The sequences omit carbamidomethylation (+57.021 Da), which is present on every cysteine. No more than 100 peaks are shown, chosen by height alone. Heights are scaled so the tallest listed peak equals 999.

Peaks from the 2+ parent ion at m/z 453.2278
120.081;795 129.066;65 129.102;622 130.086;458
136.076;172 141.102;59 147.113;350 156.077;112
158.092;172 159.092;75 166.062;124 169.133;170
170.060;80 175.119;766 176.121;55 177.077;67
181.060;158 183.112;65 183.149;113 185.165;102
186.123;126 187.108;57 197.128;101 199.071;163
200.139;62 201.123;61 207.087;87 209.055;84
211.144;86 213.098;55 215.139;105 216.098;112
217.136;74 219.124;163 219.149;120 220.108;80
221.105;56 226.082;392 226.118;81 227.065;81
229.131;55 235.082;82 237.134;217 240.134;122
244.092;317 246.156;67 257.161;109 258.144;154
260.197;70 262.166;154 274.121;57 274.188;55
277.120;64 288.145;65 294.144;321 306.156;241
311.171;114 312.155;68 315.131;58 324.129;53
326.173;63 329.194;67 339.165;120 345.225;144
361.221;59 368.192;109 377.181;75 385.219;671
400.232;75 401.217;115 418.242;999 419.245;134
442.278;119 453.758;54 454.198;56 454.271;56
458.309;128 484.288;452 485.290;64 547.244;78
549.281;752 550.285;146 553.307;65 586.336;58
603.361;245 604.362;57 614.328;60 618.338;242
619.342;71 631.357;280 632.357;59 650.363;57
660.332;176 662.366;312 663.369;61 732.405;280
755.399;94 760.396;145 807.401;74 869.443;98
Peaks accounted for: 158.092 = y1-NH3, 175.119 = y1, 176.121 = y1 13C, 216.098 = a2, 226.082 = b2-H2O, 227.065 = b2-NH3, 244.092 = b2, 257.161 = y2-NH3, 274.188 = y2, 339.165 = b3-H2O, 361.221 = y3, 400.232 = y4-H2O, 401.217 = y4-NH3, 418.242 = y4, 419.245 = y4 13C, 549.281 = y5, 550.285 = y5 13C, 662.366 = y6, 663.369 = y6 13C
Peptide call: ENLMGSVR
Posterior probability: 99%
Close rivals: none in contention
PTMs: none
Elemental formula: C36H64N12O13S
Calculated mass: 904.4437 Da
Intensity explained: 30%
Bonds covered: 6 of 7
Protein match: Golgi SNAP receptor complex member 1 (Gosr1, O88630)
Location: 136-143
Taxon: Mus musculus
Neutral mass: 904.441 Da

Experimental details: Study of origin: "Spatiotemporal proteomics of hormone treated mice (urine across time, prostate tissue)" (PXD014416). Sample species: Mus musculus. enzyme=trypsin. The mass spectrometer used was Q Exactive, with HCD as the fragmentation method.